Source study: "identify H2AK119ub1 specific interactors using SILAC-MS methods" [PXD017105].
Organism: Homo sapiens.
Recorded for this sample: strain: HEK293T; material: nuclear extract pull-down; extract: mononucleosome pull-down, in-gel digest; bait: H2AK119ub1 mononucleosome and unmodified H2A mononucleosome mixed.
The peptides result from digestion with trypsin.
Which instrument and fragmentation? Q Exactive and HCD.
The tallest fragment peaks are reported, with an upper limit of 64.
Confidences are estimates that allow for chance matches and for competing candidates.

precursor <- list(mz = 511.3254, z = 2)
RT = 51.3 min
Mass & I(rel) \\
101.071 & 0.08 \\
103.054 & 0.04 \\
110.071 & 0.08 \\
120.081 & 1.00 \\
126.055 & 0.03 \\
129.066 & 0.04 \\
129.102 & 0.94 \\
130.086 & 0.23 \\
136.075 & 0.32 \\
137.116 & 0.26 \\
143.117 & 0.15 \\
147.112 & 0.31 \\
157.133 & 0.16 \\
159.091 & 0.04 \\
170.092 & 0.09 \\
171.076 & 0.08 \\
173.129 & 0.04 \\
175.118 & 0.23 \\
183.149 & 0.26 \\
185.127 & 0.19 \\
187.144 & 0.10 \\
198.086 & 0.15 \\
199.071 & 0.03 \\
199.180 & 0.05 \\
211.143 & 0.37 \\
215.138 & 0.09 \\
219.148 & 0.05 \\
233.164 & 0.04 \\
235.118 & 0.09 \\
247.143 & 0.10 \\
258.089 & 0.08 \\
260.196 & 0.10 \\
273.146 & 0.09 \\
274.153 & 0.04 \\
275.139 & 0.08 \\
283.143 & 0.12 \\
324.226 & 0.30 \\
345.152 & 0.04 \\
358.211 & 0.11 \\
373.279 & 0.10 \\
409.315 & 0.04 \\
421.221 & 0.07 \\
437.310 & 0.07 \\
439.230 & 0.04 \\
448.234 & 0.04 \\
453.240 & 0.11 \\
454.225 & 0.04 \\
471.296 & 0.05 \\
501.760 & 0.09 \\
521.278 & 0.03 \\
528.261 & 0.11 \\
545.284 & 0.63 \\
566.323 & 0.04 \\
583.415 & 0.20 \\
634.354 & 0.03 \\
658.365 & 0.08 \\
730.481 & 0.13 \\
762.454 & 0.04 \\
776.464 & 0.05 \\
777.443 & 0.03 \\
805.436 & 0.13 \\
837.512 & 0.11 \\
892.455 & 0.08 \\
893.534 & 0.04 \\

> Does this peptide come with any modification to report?
No, nothing to report.

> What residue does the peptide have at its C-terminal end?
Residue: lysine (K).

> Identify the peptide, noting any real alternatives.
KYFPLLLK, 0.99

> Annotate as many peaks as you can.
120.081  immonium F
129.102  y1-H2O
130.086  y1-NH3
136.075  immonium Y
147.112  y1
260.196  y2
274.153  b2-H2O
275.139  b2-NH3
324.226  internal PLL
358.211  internal FPL
373.279  y3
421.221  b3-H2O
437.310  internal PLLL
439.230  b3
471.296  internal FPLL
583.415  y5
730.481  y6
762.454  b6
893.534  y7

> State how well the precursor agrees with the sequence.
The calculated value is m/z 511.3259, and the resulting error is -0.9 ppm.

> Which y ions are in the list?
y1, y2, y3, y5, y6 and y7.